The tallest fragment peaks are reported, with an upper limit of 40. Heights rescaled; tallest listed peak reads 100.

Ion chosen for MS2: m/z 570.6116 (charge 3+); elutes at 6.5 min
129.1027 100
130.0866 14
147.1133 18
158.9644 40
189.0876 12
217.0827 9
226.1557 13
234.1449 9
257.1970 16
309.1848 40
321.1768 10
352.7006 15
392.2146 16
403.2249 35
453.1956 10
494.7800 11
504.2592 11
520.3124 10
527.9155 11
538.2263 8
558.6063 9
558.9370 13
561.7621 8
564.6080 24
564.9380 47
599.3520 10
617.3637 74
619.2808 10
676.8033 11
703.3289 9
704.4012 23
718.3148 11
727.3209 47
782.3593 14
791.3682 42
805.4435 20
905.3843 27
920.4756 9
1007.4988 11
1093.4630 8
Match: KKTDDDSDTSPKASSK
Match confidence: 0.99
Other contenders: none
Elemental formula: C68H116N20O31
Monoisotopic mass: 1708.8115 Da
Error: +0.8 ppm
Intensity explained: 91%
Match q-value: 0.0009
Residues whose order the peaks leave open: none
Matched peaks:
147.11,y1
234.14,y2
321.18,y3
392.21,y4
520.31,y5
617.36,y6
309.18,y6 2+
704.40,y7
352.70,y7 2+
805.44,y8
403.22,y8 2+
920.48,y9
1007.50,y10
504.26,y10 2+
561.76,y11 2+
619.28,y12 2+
676.80,y13 2+
727.32,y14 2+
791.37,y15 2+
527.92,y15 3+
257.20,b2
129.10,b2 2+
703.33,b6
905.38,b8
453.20,b8 2+
1093.46,b10
782.36,b15 2+
130.09,y1-NH3
599.35,y6-H2O
718.31,y14-H2O 2+
538.23,b10-H2O 2+
564.61,prec-H2O 3+
564.94,prec-NH3 3+
189.09,TS internal
217.08,TD internal
226.16,PK internal

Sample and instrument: The analysed material came from Arabidopsis thaliana. Conditions of this sample: material: seedling nuclei; time: 10 days old; genotype: DEK3 T313D-GFP (phospho-mimic); treatment: GFP immunoprecipitation; extract: anti-GFP pull-down of cross-linked nuclear extract. Protein cleavage by trypsin. The instrument was Q Exactive, and the fragmentation method was HCD.